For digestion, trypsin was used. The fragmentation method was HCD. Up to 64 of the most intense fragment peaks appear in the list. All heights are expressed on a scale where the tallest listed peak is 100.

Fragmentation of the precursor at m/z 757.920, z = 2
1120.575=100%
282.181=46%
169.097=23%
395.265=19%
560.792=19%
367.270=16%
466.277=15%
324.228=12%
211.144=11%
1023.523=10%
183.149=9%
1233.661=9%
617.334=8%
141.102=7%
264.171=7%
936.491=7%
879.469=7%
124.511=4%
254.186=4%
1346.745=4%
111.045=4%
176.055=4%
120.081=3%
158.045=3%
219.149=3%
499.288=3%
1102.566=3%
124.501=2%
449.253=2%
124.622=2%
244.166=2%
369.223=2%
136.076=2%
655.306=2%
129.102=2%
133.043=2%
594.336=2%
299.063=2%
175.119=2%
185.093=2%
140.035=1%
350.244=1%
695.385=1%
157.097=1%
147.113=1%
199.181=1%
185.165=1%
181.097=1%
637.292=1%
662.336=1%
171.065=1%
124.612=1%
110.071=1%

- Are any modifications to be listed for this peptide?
  No, there is none to report.

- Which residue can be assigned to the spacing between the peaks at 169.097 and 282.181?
  The match is leucine or isoleucine (L/I): gap 113.084, residue mass 113.084.

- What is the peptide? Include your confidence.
  APILPSGPSTQPPPR (confidence 99%)

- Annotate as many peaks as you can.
  1120.575: y11, 282.181: b3, 169.097: b2, 395.265: b4, 560.792: y11++, 367.270: a4, 466.277: y4, 324.228: int. PIL, 211.144: int. PI, 1023.523: y10, 183.149: int. PI-CO, 1233.661: y12, 617.334: y12++, 141.102: a2, 264.171: b3-H2O, 936.491: y9, 879.469: y8, 254.186: a3, 1346.745: y13, 1102.566: y11-H2O, 449.253: y4-NH3, 369.223: y3, 594.336: y5, 175.119: y1, 185.093: int. PS, 695.385: y6, 157.097: int. PS-CO

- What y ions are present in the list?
  y1, y3, y4, y5, y6, y8, y9, y10, y11, y12 and y13.